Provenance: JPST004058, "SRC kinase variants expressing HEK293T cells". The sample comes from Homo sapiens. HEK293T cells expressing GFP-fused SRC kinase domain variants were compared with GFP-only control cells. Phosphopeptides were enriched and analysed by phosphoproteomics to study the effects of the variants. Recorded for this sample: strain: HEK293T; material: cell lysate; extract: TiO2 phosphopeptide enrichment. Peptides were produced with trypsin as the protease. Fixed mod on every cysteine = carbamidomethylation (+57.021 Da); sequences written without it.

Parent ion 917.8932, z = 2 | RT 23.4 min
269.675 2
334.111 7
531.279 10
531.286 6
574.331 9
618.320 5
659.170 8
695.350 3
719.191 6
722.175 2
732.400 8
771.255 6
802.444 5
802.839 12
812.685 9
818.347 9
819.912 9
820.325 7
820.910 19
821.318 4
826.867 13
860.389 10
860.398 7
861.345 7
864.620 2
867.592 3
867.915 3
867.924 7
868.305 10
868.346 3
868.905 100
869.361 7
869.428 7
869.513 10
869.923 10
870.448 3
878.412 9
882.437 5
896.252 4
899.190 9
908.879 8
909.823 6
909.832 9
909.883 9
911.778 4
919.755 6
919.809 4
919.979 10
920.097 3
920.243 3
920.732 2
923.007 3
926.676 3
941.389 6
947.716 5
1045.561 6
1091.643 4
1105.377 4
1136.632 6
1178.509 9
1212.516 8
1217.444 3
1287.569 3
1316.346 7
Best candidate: LRS(+79.97)ADS(+79.97)ENALSVQER
Confidence: 90%
Modifications: phosphorylation on S3 and phosphorylation on S6; Formula: C67H117N23O33P2; Calculated monoisotopic mass: 1833.7659 Da; Mass error: +3.2 ppm; Intensity explained: 29%; Bond coverage: 5 of 14; From protein: Mitogen-activated protein kinase kinase kinase 3 (MAP3K3, Q99759); Protein positions: 335-349; Species: Homo sapiens
Peak labels: {"y4+": 531.286, "y5+": 618.320, "y7+": 802.444, "y10+": 1212.516, "y14++": 861.345, "b10+": 1217.444, "b7-H3PO4+": 821.318, "p-H3PO4++": 868.905, "p-H2O++": 908.879}